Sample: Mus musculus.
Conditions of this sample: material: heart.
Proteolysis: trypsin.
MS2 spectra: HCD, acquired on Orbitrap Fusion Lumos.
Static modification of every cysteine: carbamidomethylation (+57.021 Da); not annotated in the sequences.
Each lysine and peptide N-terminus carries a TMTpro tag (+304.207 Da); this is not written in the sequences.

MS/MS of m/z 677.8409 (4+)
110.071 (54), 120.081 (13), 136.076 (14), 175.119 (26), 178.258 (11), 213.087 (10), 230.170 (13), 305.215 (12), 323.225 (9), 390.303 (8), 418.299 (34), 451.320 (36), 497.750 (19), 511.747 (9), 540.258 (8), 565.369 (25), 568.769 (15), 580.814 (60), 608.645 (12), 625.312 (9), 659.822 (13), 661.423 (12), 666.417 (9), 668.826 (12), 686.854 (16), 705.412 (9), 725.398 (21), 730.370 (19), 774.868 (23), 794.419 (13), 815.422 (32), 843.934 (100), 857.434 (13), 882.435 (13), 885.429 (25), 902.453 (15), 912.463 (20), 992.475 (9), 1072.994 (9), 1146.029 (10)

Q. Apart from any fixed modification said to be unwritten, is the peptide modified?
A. No modifications to list.

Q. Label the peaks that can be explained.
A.
175.119	y1+ +R
580.814	y9++
686.854	y11++ +PD
730.370	y12++ +S
815.422	y14++ +GL
843.934	y15++ +G
912.463	y16++ +H
608.645	y16+++
992.475	y17++ +C
1146.029	y19++ +FC
418.299	b1+ +I
565.369	b2+ +F
725.398	b3+ +C
885.429	b4+ +C
511.747	b5++ +H
540.258	b6++ +G
568.769	b7++ +G
625.312	b8++ +L
668.826	b9++ +S
774.868	b11++ +PD
902.453	y7-NH3+
659.822	b9-H2O++
390.303	a1+
857.434	a4+
213.087	int. PD
110.071	imm(H)
120.081	imm(F)
305.215	tag ion

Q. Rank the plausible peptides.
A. {"IFCCHGGLSPDLQSMEQIRR": "99%"}

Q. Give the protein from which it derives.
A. Serine/threonine-protein phosphatase PP1-alpha catalytic subunit (Ppp1ca, P62137), residues 169 to 188 (shared; other genes: 2).

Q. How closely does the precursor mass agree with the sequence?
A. The m/z calculates to 677.8402, so the error is +1.0 ppm.